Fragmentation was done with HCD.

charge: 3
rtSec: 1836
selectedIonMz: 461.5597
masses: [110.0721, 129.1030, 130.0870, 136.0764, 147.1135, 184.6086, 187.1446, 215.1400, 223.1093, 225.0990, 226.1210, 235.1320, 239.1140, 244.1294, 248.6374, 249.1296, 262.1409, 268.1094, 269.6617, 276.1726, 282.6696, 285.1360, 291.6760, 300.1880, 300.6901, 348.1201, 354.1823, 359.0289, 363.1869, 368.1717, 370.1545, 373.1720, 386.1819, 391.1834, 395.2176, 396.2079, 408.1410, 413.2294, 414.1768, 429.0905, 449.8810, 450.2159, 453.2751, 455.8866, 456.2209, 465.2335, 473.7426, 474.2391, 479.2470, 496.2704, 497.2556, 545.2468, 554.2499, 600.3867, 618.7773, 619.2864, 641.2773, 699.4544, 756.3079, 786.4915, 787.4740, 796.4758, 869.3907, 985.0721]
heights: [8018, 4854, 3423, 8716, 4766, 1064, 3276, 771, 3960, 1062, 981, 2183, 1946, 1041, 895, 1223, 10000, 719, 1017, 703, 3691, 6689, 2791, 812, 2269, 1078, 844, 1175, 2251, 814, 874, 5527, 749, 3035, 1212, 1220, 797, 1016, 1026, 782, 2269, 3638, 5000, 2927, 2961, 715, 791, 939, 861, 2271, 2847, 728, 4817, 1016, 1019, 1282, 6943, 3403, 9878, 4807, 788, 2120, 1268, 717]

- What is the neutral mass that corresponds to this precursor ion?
  It comes to 1381.657 Da, via (m/z − 1.00728) × 3.

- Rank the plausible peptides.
  KFHTLDSYEDK, near certain, 99%

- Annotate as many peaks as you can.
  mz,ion
110.0721,immonium H
129.1030,y1-18
130.0870,y1-17
136.0764,immonium Y
147.1135,y1
187.1446,internal TL-28
215.1400,internal TL
239.1140,internal HT
244.1294,y2-18
248.6374,b4-18(2+)
249.1296,b4-17(2+)
262.1409,y2
276.1726,b2
285.1360,internal FH
363.1869,b6-17(2+)
368.1717,internal FHT-18
373.1720,y3-18
386.1819,internal FHT
391.1834,y3
395.2176,b3-18
396.2079,b3-17
408.1410,internal YED
413.2294,b3
455.8866,precursor-17(3+)
456.2209,precursor-17(3+) iso1
496.2704,b4-18
497.2556,b4-17
545.2468,y9-18(2+)
554.2499,y4
618.7773,b10(2+)
641.2773,y5
756.3079,y6
869.3907,y7